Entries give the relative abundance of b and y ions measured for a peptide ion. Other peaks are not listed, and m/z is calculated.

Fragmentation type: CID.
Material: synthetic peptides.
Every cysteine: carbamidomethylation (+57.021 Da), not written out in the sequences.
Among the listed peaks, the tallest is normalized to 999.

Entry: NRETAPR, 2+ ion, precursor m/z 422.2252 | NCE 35
175.119	238	y(1)
271.151	190	b(2)
272.172	428	y(2)
286.643	333	b(5)(2+)
343.209	238	y(3)
365.204	190	y(6)(2+)
400.194	856	b(3)
444.257	761	y(4)
501.242	95	b(4)
572.279	999	b(5)
573.299	999	y(5)
669.331	190	b(6)

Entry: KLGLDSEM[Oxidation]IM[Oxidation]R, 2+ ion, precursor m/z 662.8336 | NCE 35
412.292	48	b(4)
527.319	238	b(5)
582.274	48	y(4)
598.786	999	y(10)(2+)
798.348	285	y(6)
913.375	143	y(7)
1083.481	238	y(9)
1196.565	143	y(10)

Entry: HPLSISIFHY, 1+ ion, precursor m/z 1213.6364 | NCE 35
435.235	10	b(4)
466.208	50	y(3)
548.319	50	b(5)
579.293	20	y(4)
635.351	40	b(6)
666.325	100	y(5)
748.435	120	b(7)
779.409	30	y(6)
866.441	869	y(7)
895.504	420	b(8)
979.525	999	y(8)
1032.562	639	b(9)
1076.578	549	y(9)

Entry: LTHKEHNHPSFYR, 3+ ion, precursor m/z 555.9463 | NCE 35
175.119	40	y(1)
215.139	10	b(2)
335.171	260	y(5)(2+)
352.198	50	b(3)
403.701	60	y(6)(2+)
460.722	70	y(7)(2+)
480.293	30	b(4)
485.251	999	y(3)
499.252	300	b(8)(2+)
529.252	290	y(8)(2+)
547.778	230	b(9)(2+)
572.283	100	y(4)
591.294	40	b(10)(2+)
593.773	80	y(9)(2+)
609.336	40	b(5)
657.821	290	y(10)(2+)
664.828	20	b(11)(2+)
669.336	779	y(5)
726.350	300	y(11)(2+)
746.394	80	b(6)
806.394	50	y(6)
860.437	40	b(7)
997.496	60	b(8)

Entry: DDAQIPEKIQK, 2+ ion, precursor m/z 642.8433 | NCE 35
231.061	40	b(2)
275.171	20	y(2)
302.098	100	b(3)
388.255	30	y(3)
428.269	20	y(7)(2+)
430.157	210	b(4)
492.298	40	y(8)(2+)
516.350	80	y(4)
527.816	380	y(9)(2+)
543.241	180	b(5)
585.330	160	y(10)(2+)
742.446	999	y(6)
769.336	10	b(7)
855.530	220	y(7)
983.588	20	y(8)
1010.515	60	b(9)
1138.574	60	b(10)

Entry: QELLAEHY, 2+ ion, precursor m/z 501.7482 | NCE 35
182.081	60	y(1)
258.108	50	b(2)
319.140	90	y(2)
371.193	50	b(3)
373.198	80	y(6)(2+)
411.211	190	b(7)(2+)
448.183	240	y(3)
484.277	100	b(4)
519.220	999	y(4)
632.304	200	y(5)
745.388	140	y(6)
821.415	70	b(7)

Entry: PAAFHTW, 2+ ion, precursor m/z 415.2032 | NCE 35
169.097	529	b(2)
205.097	300	y(1)
240.134	140	b(3)
262.634	170	b(5)(2+)
306.145	799	y(2)
313.158	899	b(6)(2+)
366.677	20	y(6)(2+)
387.203	90	b(4)
443.204	80	y(3)
524.262	739	b(5)
590.272	130	y(4)
625.309	260	b(6)
661.309	999	y(5)
732.346	450	y(6)

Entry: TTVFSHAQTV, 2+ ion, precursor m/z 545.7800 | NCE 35
203.103	70	b(2)
219.134	190	y(2)
302.171	30	b(3)
418.230	10	y(4)
436.717	30	b(8)(2+)
444.732	60	y(8)(2+)
449.239	30	b(4)
487.241	400	b(9)(2+)
495.256	20	y(9)(2+)
536.271	999	b(5)
555.289	10	y(5)
642.321	70	y(6)
673.330	30	b(6)
744.367	30	b(7)
789.389	190	y(7)
872.426	430	b(8)
888.457	170	y(8)
973.474	50	b(9)

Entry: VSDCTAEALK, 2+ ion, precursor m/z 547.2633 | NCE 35
187.108	160	b(2)
260.197	60	y(2)
302.135	70	b(3)
331.234	150	y(3)
396.700	60	y(7)(2+)
454.213	280	y(8)(2+)
460.277	150	y(4)
462.165	90	b(4)
497.729	380	y(9)(2+)
531.314	200	y(5)
563.213	30	b(5)
632.361	340	y(6)
634.250	60	b(6)
763.293	80	b(7)
792.392	310	y(7)
834.330	60	b(8)
907.419	999	y(8)
947.414	260	b(9)
994.451	440	y(9)

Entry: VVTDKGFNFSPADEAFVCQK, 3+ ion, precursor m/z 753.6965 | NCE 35
275.171	20	y(2)
300.192	10	b(3)
435.202	390	y(3)
498.726	20	y(8)(2+)
504.761	50	b(9)(2+)
534.270	430	y(4)
543.314	20	b(5)
548.277	190	b(10)(2+)
582.771	999	y(10)(2+)
596.803	30	b(11)(2+)
626.287	220	y(11)(2+)
632.322	110	b(12)(2+)
681.339	490	y(5)
689.836	130	b(13)(2+)
699.822	60	y(12)(2+)
747.404	30	b(7)
789.875	350	b(15)(2+)
830.377	70	y(14)(2+)
858.888	20	y(15)(2+)
861.446	50	b(8)
863.410	340	b(16)(2+)
881.419	100	y(7)
912.944	450	b(17)(2+)
922.935	20	y(16)(2+)
980.449	40	y(17)(2+)
992.959	90	b(18)(2+)
996.445	170	y(8)
1008.515	160	b(9)
1030.973	480	y(18)(2+)
1056.988	190	b(19)(2+)
1067.483	50	y(9)
1080.507	20	y(19)(2+)
1095.547	430	b(10)
1164.535	370	y(10)
1251.567	40	y(11)
1263.637	20	b(12)

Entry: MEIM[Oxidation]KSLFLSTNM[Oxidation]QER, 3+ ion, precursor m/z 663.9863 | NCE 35
261.090	172	b(2)
304.162	103	y(2)
325.156	69	b(5)(2+)
347.153	103	y(5)(2+)
368.672	69	b(6)(2+)
374.174	103	b(3)
397.677	138	y(6)(2+)
425.214	34	b(7)(2+)
432.220	310	y(3)
441.193	379	y(7)(2+)
497.735	344	y(8)(2+)
498.748	413	b(8)(2+)
521.210	172	b(4)
555.290	999	b(9)(2+)
571.269	413	y(9)(2+)
579.255	448	y(4)
598.806	517	b(10)(2+)
627.811	276	y(10)(2+)
649.305	482	b(5)
671.327	34	y(11)(2+)
693.298	723	y(5)
706.352	138	b(12)(2+)
735.375	103	y(12)(2+)
736.337	103	b(6)
779.869	207	b(13)(2+)
794.346	586	y(6)
808.892	207	y(13)(2+)
843.899	241	b(14)(2+)
849.421	276	b(7)
865.434	792	y(14)(2+)
881.378	930	y(7)
908.420	413	b(15)(2+)
929.956	103	y(15)(2+)
994.462	172	y(8)
996.489	413	b(8)
1109.573	413	b(9)
1141.531	69	y(9)
1196.605	69	b(10)

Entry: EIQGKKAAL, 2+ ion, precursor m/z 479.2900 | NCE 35
203.139	127	y(2)
243.134	141	b(2)
274.176	56	y(3)
358.227	506	y(7)(2+)
371.193	98	b(3)
378.224	28	b(7)(2+)
402.271	310	y(4)
413.743	718	b(8)(2+)
414.769	577	y(8)(2+)
428.214	28	b(4)
530.366	98	y(5)
556.309	14	b(5)
587.388	999	y(6)
684.404	84	b(6)
715.446	366	y(7)
755.441	113	b(7)
826.478	70	b(8)

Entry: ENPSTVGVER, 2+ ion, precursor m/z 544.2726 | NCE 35
175.119	30	y(1)
244.093	160	b(2)
304.162	180	y(2)
341.146	10	b(3)
403.230	60	y(3)
422.730	779	y(8)(2+)
428.178	20	b(4)
460.251	999	y(4)
479.751	30	y(9)(2+)
529.225	40	b(5)
559.320	350	y(5)
628.294	50	b(6)
660.367	130	y(6)
685.315	10	b(7)
747.400	50	y(7)
784.384	20	b(8)
844.452	609	y(8)
913.426	20	b(9)

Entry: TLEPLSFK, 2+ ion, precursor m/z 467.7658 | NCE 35
215.139	410	b(2)
294.181	20	y(2)
344.182	180	b(3)
381.213	30	y(3)
417.242	30	y(7)(2+)
591.350	430	y(5)
720.393	999	y(6)
833.477	10	y(7)